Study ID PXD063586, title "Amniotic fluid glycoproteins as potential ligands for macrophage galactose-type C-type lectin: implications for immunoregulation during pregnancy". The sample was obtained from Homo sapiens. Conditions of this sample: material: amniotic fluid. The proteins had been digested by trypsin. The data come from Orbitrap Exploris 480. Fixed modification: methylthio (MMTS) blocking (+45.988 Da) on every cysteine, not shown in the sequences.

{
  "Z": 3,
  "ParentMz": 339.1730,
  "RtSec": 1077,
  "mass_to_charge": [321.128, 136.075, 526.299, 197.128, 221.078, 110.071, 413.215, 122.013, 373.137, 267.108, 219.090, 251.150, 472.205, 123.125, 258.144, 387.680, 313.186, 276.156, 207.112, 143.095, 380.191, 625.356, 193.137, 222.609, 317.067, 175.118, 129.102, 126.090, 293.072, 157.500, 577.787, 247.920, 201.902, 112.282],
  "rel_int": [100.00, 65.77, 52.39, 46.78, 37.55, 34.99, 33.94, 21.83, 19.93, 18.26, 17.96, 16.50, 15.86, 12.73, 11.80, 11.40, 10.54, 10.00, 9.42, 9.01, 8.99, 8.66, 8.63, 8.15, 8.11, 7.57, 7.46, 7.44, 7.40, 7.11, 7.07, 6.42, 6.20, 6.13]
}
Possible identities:
  QLCVLHEK (0.99)
Modifications: only the fixed ones
Elemental formula: C43H74N12O12S2
Theoretical neutral mass: 1014.4991 Da
Error: -1.9 ppm
Cleavages seen: 5 of 7
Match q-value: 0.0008
Source protein: Albumin (ALB, P02768)
Position in protein: 483-490
Observed mass: 1014.497 Da
Cleavage: one end was not made by the enzyme
Fragment ions: imm H at 110.071, y_1-H2O at 129.102, y_3++ at 207.112, y_2-H2O at 258.144, y_2 at 276.156, y_5++ at 313.186, b_3-H2O at 373.137, LHE internal at 380.191, y_6++ at 387.680, y_3 at 413.215, b_4-H2O at 472.205, y_4 at 526.299, y_5 at 625.356